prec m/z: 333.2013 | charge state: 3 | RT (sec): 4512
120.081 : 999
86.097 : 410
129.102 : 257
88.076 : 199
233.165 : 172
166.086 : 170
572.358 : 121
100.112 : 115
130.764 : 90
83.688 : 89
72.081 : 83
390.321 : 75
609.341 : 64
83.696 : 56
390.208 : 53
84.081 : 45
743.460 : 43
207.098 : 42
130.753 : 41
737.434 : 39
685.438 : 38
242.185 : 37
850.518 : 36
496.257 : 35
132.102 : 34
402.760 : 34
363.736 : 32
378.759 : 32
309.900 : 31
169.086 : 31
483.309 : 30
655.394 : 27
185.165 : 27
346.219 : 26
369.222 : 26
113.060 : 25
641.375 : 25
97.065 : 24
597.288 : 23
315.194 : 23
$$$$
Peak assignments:
  84.081 K-17 immonium
  86.097 L/I immonium
  120.081 F immonium
  166.086 y1
  233.165 a2
  242.185 int IK
  369.222 y6^2+
  496.257 y4
  609.341 y5
  737.434 y6
  743.460 b6-18
  850.518 y7
Suggested sequence: FIKIKMAF, probability 99%
Theoretical neutral mass: 996.5830 Da; Cleavages seen: 5 of 7; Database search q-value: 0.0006; Protein's organism: Homo sapiens; Observed mass: 996.582 Da; Order not fixed by the main ion series: K5-A7

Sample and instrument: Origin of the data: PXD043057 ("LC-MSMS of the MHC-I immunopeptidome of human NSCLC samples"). Sample organism: Homo sapiens. Which protease was used? None; the peptides were measured undigested. MS instrument: orbitrap.